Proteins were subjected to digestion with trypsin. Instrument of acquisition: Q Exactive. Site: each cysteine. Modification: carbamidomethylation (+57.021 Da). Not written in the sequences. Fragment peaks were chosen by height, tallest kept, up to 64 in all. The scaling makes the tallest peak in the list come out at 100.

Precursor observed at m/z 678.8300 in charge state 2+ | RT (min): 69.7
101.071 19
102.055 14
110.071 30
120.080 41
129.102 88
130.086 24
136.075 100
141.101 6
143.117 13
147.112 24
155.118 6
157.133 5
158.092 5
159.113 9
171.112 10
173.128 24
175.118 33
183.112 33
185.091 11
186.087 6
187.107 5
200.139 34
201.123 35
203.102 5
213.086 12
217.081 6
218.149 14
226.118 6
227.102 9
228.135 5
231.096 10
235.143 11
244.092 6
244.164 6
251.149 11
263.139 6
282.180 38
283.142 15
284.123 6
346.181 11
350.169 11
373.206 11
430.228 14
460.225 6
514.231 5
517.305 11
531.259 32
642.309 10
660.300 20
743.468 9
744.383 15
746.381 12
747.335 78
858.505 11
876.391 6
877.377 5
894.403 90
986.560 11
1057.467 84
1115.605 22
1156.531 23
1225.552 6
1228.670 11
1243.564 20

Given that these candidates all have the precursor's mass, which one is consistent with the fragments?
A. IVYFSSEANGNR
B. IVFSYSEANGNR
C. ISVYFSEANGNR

Select C (ISVYFSEANGNR).

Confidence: very high
Fragment matches: {"immonium E": 102.055, "immonium F": 120.080, "immonium Y": 136.075, "y1-NH3": 158.092, "SV-CO internal": 159.113, "a2": 173.128, "y1": 175.118, "b2-H2O": 183.112, "AN internal": 186.087, "SV internal": 187.107, "b2": 201.123, "SE internal": 217.081, "VY-CO internal": 235.143, "VY internal": 263.139, "b3-H2O": 282.180, "y3": 346.181, "SVY internal": 350.169, "y4": 460.225, "y5-NH3": 514.231, "y5": 531.259, "y6": 660.300, "y7": 747.335, "y8-H2O": 876.391, "y8-NH3": 877.377, "y8": 894.403, "y9": 1057.467, "y10": 1156.531, "y11-H2O": 1225.552, "y11": 1243.564}